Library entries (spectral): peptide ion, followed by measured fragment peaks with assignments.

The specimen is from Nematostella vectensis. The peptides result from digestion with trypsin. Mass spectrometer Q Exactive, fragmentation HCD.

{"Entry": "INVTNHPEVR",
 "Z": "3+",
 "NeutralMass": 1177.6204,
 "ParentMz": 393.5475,
 "mz": [84.045,84.081,86.097,87.056,97.933,102.056,110.072,120.081,127.087,129.102,136.075,141.102,147.113,169.097,173.128,175.119,183.113,186.123,187.142,201.123,209.140,211.107,214.118,224.115,228.134,235.084,237.134,244.165,248.112,250.645,252.108,274.187,282.180,305.151,310.169,319.176,319.673,340.691,353.154,358.673,359.166,367.682,371.239,376.195,418.207,424.230,426.720,467.743,476.255,483.260,500.283,509.028,516.246,521.246,524.760,533.275,566.267,627.907,637.345,642.319,751.386,852.428],
 "abundance": [1.19,5.76,100.00,1.72,1.23,1.09,17.77,2.20,1.30,9.41,1.50,4.14,4.79,4.50,1.32,5.41,6.75,16.88,1.60,1.05,1.88,4.57,4.65,1.62,10.75,1.42,2.21,10.64,1.12,4.84,2.10,17.11,1.00,1.15,1.32,7.45,1.70,2.24,1.55,1.13,1.26,1.33,6.27,8.39,5.00,1.48,14.64,1.45,13.77,1.20,32.76,1.07,1.86,2.10,15.80,13.68,1.18,1.14,7.26,4.73,6.96,13.00],
 "label": ["immonium E-H2O","","immonium L/I","immonium N","","immonium E","immonium H","","","","","","","","int. VT-CO","y1","int. VT-H2O","int. NV-CO","","int. VT","","b2-NH3","int. NV","int. NH-CO","b2","","","","","y4²⁺","int. NH","y2","","","y5-H2O²⁺","y5²⁺","","","int. TNH","","","y6-NH3²⁺","","y6²⁺","y7-NH3²⁺","","y7²⁺","y8-NH3²⁺","y8²⁺","y4-NH3","y4","","","","y9-NH3²⁺","y9²⁺","","","y5","","y6","y7"]}
How sure: 99%

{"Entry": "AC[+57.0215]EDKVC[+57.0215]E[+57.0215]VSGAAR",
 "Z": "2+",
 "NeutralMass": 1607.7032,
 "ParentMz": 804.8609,
 "mz": [111.721,115.087,129.102,132.076,133.043,140.047,141.065,147.112,168.065,175.119,204.080,215.048,226.082,226.118,232.075,232.110,243.108,244.129,246.156,266.079,270.108,284.089,290.079,307.105,325.115,337.150,349.207,355.160,361.118,373.172,374.212,405.109,461.246,472.243,476.145,560.315,567.290,604.242,624.801,636.350,675.309,680.317,685.298,689.323,703.308,707.383,746.379,759.345,759.858,769.338,787.342,787.837,795.855,796.357,836.430,906.407,978.512,1005.477,1049.398,1133.576,1148.485,1149.471,1248.589,1377.644],
 "abundance": [2.84,3.09,31.98,6.97,2.53,26.65,6.09,3.21,3.51,19.48,10.59,13.16,7.44,7.23,45.30,3.42,10.01,7.01,7.94,13.89,12.27,9.70,6.23,3.89,2.56,2.67,7.83,9.31,12.69,7.73,15.01,7.87,41.01,2.39,17.00,18.17,25.59,10.32,17.94,2.99,6.92,8.16,10.60,10.47,36.52,2.55,20.52,3.47,3.77,15.21,3.13,3.29,10.95,16.42,7.87,100.00,7.78,70.06,2.58,13.80,3.38,2.66,15.46,11.68],
 "label": ["","","","","immonium C(cam)","","","","","y1","a2","","","","b2","","","int. DK","y2","","","","int. C[+57.0215]E","","","","","int. EDK-H2O","b3","int. EDK","y4","int. C[+57.0215]ED","y5","int. EDKV","b4","y6","y10²⁺","b5","y11²⁺","","a6","y12-H2O²⁺","b6-H2O","y12²⁺","b6","","y7","","","y13²⁺","","","precursor-H2O²⁺","precursor-H2O²⁺+i","","y8","","y9","b8","y10","b9","","y11","y12"]}
How sure: 90%

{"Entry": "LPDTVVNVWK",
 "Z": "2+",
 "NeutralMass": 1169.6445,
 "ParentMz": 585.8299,
 "mz": [84.045,84.081,86.097,101.071,104.053,110.071,120.081,129.102,130.086,136.076,147.113,159.091,171.113,175.119,183.149,185.092,197.128,201.123,202.082,211.144,213.087,215.139,219.149,221.128,232.140,233.128,242.149,244.166,247.144,249.123,262.118,275.081,277.117,294.181,296.196,313.187,314.135,326.171,333.192,376.188,394.155,395.195,501.339,520.283,529.287,546.303,645.376,680.322,681.328,725.383,744.439,745.387,793.405,794.411,845.488,857.541,858.483,905.436,922.454,923.459,960.518,984.497,1057.564,1070.512],
 "abundance": [4.17,17.19,100.00,11.55,10.26,9.48,98.93,23.82,11.25,28.71,23.72,17.48,9.88,4.76,21.72,11.71,10.93,4.09,39.67,10.14,31.91,9.69,59.08,36.40,7.97,3.80,3.74,10.19,30.91,13.98,11.87,8.41,10.60,12.88,11.65,4.38,12.74,8.08,15.67,4.25,7.97,4.11,3.98,18.02,57.13,14.89,21.14,14.07,17.93,3.66,9.48,4.83,10.03,16.82,19.14,15.94,3.85,8.36,5.09,21.04,25.54,3.98,10.10,8.31],
 "label": ["","immonium K-NH3","immonium L/I","","","","","y1-H2O","y1-NH3","","y1","immonium W","","","a2","","","","","b2","","","","","","","","","","","","","","","","int. VVN","int. PDT","b3","y2","","","","","y9-H2O²⁺","y9²⁺","y4","y5","","","","y6","","","","y7","","","","","","y8","","y9",""]}
How sure: 99%